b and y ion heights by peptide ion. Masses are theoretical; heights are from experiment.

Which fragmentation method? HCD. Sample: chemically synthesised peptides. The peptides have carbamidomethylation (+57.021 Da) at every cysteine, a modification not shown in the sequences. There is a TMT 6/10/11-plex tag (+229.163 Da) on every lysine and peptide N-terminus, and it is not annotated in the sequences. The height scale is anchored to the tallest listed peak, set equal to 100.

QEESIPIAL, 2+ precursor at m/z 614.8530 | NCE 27
"132.1019","6" <y1>
"203.1390","20" <y2>
"316.2231","1" <y3>
"413.2758","42" <y4>
"616.3140","3" <b3>
"703.3460","18" <b4>
"816.4301","100" <b5>
"1026.5669","16" <b7>
"1097.6040","3" <b8>

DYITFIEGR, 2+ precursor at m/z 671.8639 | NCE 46
"175.1190","54" <y1>
"232.1404","86" <y2>
"345.1971","100" <b1>
"361.1830","9" <y3>
"474.2671","6" <y4>
"508.2605","85" <b2>
"621.3445","57" <b3>
"722.3922","59" <b4>
"835.4672","4" <y7>
"869.4606","10" <b5>
"982.5447","2" <b6>
"998.5306","19" <y8>

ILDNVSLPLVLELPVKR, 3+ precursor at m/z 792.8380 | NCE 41
"175.1190","34" <y1>
"343.2543","100" <b1>
"364.7527","12" <y4++>
"421.2947","29" <y5++>
"456.3383","58" <b2>
"542.3580","7" <y7++>
"571.3653","91" <b3>
"591.8922","6" <y8++>
"685.4082","68" <b4>
"696.9606","42" <y10++>
"728.4980","59" <y4>
"784.4766","28" <b5>
"841.5821","33" <y5>
"871.5087","50" <b6>
"970.6247","29" <y6>
"984.5927","50" <b7>
"1083.7087","42" <y7>
"1182.7771","27" <y8>
"1194.7295","11" <b9>
"1295.8612","11" <y9>
"1392.9139","74" <y10>
"1593.0300","8" <y12>
"1649.0087","5" <b13>

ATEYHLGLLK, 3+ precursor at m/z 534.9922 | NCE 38
"301.2073","5" <b1>
"376.2757","46" <y1>
"416.2136","36" <b5++>
"455.3078","2" <y6++>
"472.7556","4" <b6++>
"489.3598","40" <y2>
"501.2663","15" <b7++>
"531.2976","69" <b3>
"557.8083","2" <b8++>
"602.4438","13" <y3>
"659.4653","73" <y4>
"694.3609","100" <b4>
"772.5494","21" <y5>
"831.4199","8" <b5>
"909.6083","1" <y6>

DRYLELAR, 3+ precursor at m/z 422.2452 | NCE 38
"175.1190","91" <y1>
"246.1561","27" <y2>
"251.1528","41" <b2++>
"332.6844","7" <b3++>
"345.1971","27" <b1>
"359.2401","60" <y3>
"389.2265","15" <b4++>
"453.7478","100" <b5++>
"460.7693","32" <y7++>
"488.2827","75" <y4>
"501.2982","2" <b2>
"510.2898","25" <b6++>
"545.8083","14" <b7++>
"601.3668","36" <y5>
"764.4301","20" <y6>
"906.4882","7" <b5>

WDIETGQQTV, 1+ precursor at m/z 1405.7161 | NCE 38
"416.2495","17" <b1>
"531.2765","100" <b2>
"644.3605","19" <b3>
"773.4031","28" <b4>
"874.4508","8" <b5>
"931.4723","6" <b6>
"1059.5309","5" <b7>
"1187.5895","2" <b8>

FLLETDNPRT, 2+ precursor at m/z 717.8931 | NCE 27
"373.2194","14" <y3>
"377.2386","21" <b1>
"487.2623","100" <y4>
"490.3227","18" <b2>
"602.2892","3" <y5>
"603.4067","14" <b3>
"658.3640","35" <b9++>
"703.3369","24" <y6>
"732.4493","26" <b4>
"832.3795","15" <y7>
"833.4970","3" <b5>
"945.4636","18" <y8>
"948.5240","98" <b6>
"1058.5476","23" <y9>
"1062.5669","24" <b7>

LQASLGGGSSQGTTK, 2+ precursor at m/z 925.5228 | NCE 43
"343.2543","98" <b1>
"376.2757","47" <y1>
"471.3128","100" <b2>
"477.3234","28" <y2>
"542.3500","47" <b3>
"578.3711","11" <y3>
"629.3820","56" <b4>
"635.3926","27" <y4>
"742.4661","11" <b5>
"763.4511","5" <y5>
"799.4875","9" <b6>
"850.4832","6" <y6>
"856.5090","5" <b7>
"913.5305","5" <b8>
"937.5152","3" <y7>
"994.5367","4" <y8>
"1000.5625","4" <b9>
"1051.5581","4" <y9>
"1087.5945","2" <b10>
"1108.5796","8" <y10>
"1215.6531","2" <b11>
"1221.6637","2" <y11>
"1308.6957","2" <y12>

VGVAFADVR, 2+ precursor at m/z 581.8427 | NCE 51
"175.1190","92" <y1>
"274.1874","100" <y2>
"329.2386","18" <b1>
"386.2601","38" <b2>
"389.2143","1" <y3>
"485.3285","31" <b3>
"556.3656","25" <b4>
"703.4340","4" <b5>

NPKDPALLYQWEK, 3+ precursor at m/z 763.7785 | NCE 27
"344.2131","5" <b1>
"376.2757","8" <y1>
"457.2790","100" <b4++>
"505.3183","11" <y2>
"541.3240","9" <b6++>
"597.8660","19" <b7++>
"654.4080","30" <b8++>
"691.3976","18" <y3>
"735.9397","18" <b9++>
"799.9689","20" <b10++>
"819.4562","12" <y4>
"893.0086","4" <b11++>
"913.5507","4" <b4>
"957.5299","5" <b12++>
"973.5612","9" <y12++>
"982.5195","12" <y5>
"1095.6036","7" <y6>
"1194.7247","1" <b7>
"1208.6876","3" <y7>
"1307.8087","3" <b8>
"1376.7776","26" <y9>